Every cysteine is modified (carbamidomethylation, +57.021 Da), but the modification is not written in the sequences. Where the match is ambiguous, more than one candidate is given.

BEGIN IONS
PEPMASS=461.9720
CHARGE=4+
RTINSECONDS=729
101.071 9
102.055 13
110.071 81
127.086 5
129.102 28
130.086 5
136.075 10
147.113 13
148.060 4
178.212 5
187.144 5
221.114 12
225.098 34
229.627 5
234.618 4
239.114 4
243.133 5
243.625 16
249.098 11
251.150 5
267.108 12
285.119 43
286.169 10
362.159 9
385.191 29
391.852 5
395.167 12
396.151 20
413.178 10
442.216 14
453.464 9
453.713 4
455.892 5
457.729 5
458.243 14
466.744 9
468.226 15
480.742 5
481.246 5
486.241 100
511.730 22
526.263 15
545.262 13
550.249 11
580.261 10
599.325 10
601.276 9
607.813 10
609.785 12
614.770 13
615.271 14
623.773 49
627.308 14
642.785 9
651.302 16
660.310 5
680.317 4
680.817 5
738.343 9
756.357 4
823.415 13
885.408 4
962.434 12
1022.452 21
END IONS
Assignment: NRNTLSHHEETLQHE (0.99)
PTMs: none; Formula: C75H117N27O28; Share of listed intensity explained: 77%; Cleavages seen: 12 of 14; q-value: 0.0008; Precursor neutral mass: 1843.859 Da
Peak identities: 101.071 [imm Q], 102.055 [imm E], 110.071 [imm H], 148.060 [y1], 225.098 [int SH], 234.618 [b4-18^2], 243.625 [b4^2], 267.108 [y2-18], 285.119 [y2], 362.159 [int SHH], 385.191 [b3], 395.167 [y3-18], 396.151 [y3-17], 413.178 [y3], 458.243 [a4], 468.226 [b4-18], 480.742 [b8^2], 481.246 [b8^2 isotope], 486.241 [b4], 511.730 [y8^2], 526.263 [y4], 545.262 [b9^2], 580.261 [y9^2], 599.325 [b5], 601.276 [b10-17^2], 609.785 [b10^2], 614.770 [y10-18^2], 615.271 [y10-17^2], 623.773 [y10^2], 627.308 [y5], 651.302 [b11-18^2], 660.310 [b11^2], 680.317 [y11^2], 680.817 [y11^2 isotope], 738.343 [y6-18], 756.357 [y6], 823.415 [b7], 885.408 [y7], 1022.452 [y8]

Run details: Experimental condition: run type: standard; material: synthetic tryptic peptide pool. Tandem mass spectra were obtained on Orbitrap Fusion ETD by means of HCD fragmentation. Material: synthetic peptides.